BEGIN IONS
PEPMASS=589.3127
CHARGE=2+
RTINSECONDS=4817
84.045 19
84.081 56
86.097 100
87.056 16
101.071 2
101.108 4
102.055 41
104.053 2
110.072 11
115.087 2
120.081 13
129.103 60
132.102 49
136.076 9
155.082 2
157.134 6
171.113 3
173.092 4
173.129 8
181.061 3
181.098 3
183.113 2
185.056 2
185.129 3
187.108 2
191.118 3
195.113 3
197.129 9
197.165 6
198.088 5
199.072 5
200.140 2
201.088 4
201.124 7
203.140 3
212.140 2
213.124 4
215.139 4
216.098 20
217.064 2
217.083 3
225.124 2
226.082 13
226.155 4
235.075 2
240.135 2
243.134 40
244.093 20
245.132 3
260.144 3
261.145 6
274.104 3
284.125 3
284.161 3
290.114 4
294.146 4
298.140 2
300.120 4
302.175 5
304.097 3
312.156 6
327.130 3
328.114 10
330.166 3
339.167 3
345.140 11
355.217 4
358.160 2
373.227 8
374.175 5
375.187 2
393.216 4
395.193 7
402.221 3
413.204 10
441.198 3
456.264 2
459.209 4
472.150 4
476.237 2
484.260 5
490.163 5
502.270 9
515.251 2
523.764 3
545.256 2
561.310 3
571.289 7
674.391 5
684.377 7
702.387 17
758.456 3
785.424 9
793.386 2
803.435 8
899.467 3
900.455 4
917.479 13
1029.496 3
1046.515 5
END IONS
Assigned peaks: y1 +L = 132.10, y2 +E = 261.15, y3 +N = 375.19, y4 +T = 476.24, b2 +KM = 260.14, b3 +L = 373.23, b4 +E = 502.27, b6 +SI = 702.39, b7 +T = 803.44, b7++ = 402.22, b8 +N = 917.48, b9 +E = 1046.52, b9++ = 523.76, y2-H2O = 243.13, y3-NH3 = 358.16, y4-NH3 = 459.21, b3-H2O = 355.22, b4-H2O = 484.26, b5-H2O = 571.29, b6-H2O = 684.38, b7-H2O = 785.42, b7-H2O++ = 393.22, b8-H2O = 899.47, b8-NH3 = 900.46, b9-NH3 = 1029.50, b9-NH3++ = 515.25, a1 = 101.11, a6 = 674.39, LES-H2O internal = 312.16, TNE-H2O internal = 327.13, LES internal = 330.17, TNE internal = 345.14, MLE internal = 374.18, imm. E-H2O = 84.05, imm. K-NH3 = 84.08, imm. L/I = 86.10, imm. N = 87.06, imm. E = 102.06, imm. M = 104.05
Putative peptide: KMLESITNEL, 99%
Mods: none; Elemental formula: C50H88N12O18S; Calculated mass: 1176.6060 Da; Explained intensity: 58%; Cleavages seen: 7 of 9; Protein: Enhancer of mRNA-decapping protein 3 (EDC3, Q96F86); Order not shown by the fragments: K1-M2, S5-I6

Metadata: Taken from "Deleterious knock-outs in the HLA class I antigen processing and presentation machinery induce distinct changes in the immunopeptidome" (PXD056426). The sample material stems from Homo sapiens. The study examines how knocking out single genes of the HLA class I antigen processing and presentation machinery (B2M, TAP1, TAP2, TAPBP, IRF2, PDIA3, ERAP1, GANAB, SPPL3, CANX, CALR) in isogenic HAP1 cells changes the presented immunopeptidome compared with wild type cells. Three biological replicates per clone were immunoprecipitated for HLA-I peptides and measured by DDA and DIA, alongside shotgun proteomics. Experimental condition: strain: HAP1; material: cultured cells; extract: HLA class I immunopeptides (W6/32 immunoprecipitation). Digestion enzyme: none used. Fragmentation: HCD; instrument: Q Exactive HF.